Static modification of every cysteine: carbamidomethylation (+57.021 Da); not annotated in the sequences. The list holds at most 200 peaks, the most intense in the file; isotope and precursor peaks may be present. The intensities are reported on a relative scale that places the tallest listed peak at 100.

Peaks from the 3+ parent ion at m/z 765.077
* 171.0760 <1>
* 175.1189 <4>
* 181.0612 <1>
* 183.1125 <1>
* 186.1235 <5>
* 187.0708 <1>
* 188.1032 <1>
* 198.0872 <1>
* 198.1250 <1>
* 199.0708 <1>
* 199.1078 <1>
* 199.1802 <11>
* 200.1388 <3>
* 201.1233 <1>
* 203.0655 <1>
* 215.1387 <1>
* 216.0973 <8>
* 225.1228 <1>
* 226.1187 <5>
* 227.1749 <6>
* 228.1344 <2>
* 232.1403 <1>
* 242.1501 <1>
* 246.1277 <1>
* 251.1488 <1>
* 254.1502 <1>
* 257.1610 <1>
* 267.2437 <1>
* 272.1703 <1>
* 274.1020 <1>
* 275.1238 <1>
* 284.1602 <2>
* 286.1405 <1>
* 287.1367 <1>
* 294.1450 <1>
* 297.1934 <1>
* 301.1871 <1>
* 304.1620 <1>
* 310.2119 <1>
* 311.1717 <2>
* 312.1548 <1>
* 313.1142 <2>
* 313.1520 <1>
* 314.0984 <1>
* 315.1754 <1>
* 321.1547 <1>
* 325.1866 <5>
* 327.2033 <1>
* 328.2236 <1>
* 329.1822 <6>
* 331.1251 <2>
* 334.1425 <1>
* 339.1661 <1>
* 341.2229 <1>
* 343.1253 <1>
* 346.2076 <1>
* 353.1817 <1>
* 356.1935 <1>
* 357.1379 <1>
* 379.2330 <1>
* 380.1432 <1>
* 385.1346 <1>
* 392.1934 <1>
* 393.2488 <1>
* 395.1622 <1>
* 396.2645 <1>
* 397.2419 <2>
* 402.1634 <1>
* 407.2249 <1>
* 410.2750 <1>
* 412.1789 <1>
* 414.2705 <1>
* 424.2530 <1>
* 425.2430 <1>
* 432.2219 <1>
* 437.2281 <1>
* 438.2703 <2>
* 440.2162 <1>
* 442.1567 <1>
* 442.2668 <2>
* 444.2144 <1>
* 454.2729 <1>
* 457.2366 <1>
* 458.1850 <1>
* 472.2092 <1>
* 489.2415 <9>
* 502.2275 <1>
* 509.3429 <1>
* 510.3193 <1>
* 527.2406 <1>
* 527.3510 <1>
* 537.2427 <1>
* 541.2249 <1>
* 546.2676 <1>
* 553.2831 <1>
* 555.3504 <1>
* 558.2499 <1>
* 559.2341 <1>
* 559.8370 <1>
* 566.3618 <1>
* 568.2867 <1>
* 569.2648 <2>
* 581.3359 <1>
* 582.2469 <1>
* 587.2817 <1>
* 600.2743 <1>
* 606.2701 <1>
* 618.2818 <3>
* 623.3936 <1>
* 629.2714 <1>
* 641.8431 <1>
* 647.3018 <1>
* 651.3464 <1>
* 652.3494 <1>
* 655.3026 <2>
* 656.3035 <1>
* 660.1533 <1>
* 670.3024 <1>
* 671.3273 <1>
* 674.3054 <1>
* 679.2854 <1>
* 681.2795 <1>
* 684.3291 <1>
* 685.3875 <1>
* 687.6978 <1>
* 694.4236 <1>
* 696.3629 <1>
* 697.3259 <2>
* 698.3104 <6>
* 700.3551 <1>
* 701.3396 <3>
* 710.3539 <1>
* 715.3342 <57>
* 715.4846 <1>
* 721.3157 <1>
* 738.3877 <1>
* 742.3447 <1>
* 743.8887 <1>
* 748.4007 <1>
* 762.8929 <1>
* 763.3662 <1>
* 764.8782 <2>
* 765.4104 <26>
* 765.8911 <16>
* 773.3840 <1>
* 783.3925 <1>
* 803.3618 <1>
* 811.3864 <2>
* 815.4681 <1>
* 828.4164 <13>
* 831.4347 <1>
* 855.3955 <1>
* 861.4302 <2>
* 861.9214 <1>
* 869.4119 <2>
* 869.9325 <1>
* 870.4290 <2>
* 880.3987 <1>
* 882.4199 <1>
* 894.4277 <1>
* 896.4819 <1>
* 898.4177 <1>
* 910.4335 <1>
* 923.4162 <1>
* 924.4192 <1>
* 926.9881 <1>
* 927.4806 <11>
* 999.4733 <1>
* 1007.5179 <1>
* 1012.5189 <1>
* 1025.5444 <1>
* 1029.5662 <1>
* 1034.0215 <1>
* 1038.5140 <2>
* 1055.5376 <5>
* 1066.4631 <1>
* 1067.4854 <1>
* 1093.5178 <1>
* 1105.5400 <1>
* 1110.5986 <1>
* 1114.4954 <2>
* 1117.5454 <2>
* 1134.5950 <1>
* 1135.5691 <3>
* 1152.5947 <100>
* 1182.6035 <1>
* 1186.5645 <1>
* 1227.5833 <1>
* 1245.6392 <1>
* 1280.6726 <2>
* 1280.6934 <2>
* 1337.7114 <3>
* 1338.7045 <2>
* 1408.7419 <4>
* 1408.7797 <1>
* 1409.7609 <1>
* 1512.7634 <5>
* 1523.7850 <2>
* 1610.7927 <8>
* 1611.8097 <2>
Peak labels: y1 +R at 175.12, y2 +E at 304.16, y3 +Q at 432.22, y4 +G at 489.24, y5 +E at 618.28, y6 +P at 715.33, y7 +I at 828.42, y8 +V at 927.48, y9 +Q at 1055.54, y10 +P at 1152.59, y11 +K at 1280.69, y12 +G at 1337.71, y13 +A at 1408.74, y14 +D at 1523.79, y15 +S at 1610.79, y16^2 +Q at 869.93, y19^2 +TNL at 1034.02, b2 +LL at 227.17, b3 +T at 328.22, b4 +N at 442.27, b5 +L at 555.35, y2-NH3 at 287.14, y4-NH3 at 472.21, y5-H2O at 600.27, y6-H2O at 697.33, y6-NH3 at 698.31, y7-NH3 at 811.39, y9-NH3 at 1038.51, y10-H2O at 1134.60, y10-NH3 at 1135.57, y10-NH3^2 at 568.29, y13-NH3^2 at 696.36, y16-NH3^2 at 861.43, b3-H2O at 310.21, b4-H2O at 424.25, b4-NH3 at 425.24, a2 at 199.18, a4 at 414.27, a5 at 527.35, int(GK) at 186.12, int(DA) at 187.07, int(TN-CO) at 188.10, int(TN-H2O) at 198.09, int(PQ-CO) at 198.13, int(NL-CO) at 200.14, int(SD) at 203.07, int(LT) at 215.14, int(TN) at 216.10, int(PQ) at 226.12, int(NL) at 228.13, int(LQ) at 242.15, int(AGK) at 257.16, int(SDA) at 274.10, int(LTN-H2O) at 311.17, int(QSD-H2O) at 313.11, int(PQV) at 325.19, int(LTN) at 329.18, int(QSD) at 331.13, int(NLQ) at 356.19, int(QSDA) at 402.16, int(PEGQ) at 412.18, int(PQVI) at 438.27, int(TNLQ) at 457.24, int(PEGQE) at 541.22, y12 M+1 at 1338.70, y15 M+1 at 1611.81
What it could be: {"LLTNLQSDAGKPQVIPEGQER": 0.99}
Modifications: none; Calculated monoisotopic mass: 2292.2074 Da; Matched intensity: 67%; Backbone bonds with an ion: 19 of 20; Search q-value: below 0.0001; Measured neutral mass: 2292.209 Da; Order not fixed by the main ion series: none

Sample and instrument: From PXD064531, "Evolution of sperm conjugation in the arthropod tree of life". Sample details: organism: Cuerna striata; material: spermatostyles (pooled from several males); extract: SDS-PAGE gel slice, in-gel tryptic digest; fraction: gel slice 3. Digestion was done with trypsin. Run on Orbitrap Fusion Lumos.